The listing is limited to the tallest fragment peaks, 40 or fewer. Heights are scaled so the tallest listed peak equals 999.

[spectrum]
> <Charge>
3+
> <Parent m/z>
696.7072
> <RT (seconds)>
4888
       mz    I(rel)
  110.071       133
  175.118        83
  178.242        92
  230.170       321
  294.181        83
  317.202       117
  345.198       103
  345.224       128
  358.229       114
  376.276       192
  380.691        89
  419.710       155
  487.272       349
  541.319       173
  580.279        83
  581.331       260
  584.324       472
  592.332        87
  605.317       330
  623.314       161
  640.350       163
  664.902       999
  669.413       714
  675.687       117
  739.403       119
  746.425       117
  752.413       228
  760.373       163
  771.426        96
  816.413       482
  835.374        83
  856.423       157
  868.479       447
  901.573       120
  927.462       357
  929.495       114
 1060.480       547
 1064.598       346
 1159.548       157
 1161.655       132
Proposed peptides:
- [TMT6plex]-SPPESEAPPVPFLHAQR	0.99
Molecular formula: C92[13C]4H147N24[15N]O27
Intensity explained: 29%
Bonds covered: 8 of 16
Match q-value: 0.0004
Taxon: Felis catus
Stretches of unproven order: P2-E4, S5-E6, P9-V10, F12-Q16
Identified fragments: y7 at 868.479, b7 at 927.462, y9 at 1064.598, intact tag at 230.170, y10++ at 581.331, b4 at 640.350, b6 at 856.423, immonium H at 110.071, y10 at 1161.655, b1 at 317.202, y6 at 771.426, y1 at 175.118, PPV internal at 294.181

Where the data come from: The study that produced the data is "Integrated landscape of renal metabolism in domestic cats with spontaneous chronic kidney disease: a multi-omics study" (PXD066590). The sample comes from Felis catus. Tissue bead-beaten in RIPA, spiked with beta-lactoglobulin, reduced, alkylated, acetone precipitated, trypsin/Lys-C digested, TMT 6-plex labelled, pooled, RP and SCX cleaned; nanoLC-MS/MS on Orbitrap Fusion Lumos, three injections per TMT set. The sample: material: kidney medulla. Digested with trypsin. Spectrometer: Orbitrap Fusion Lumos.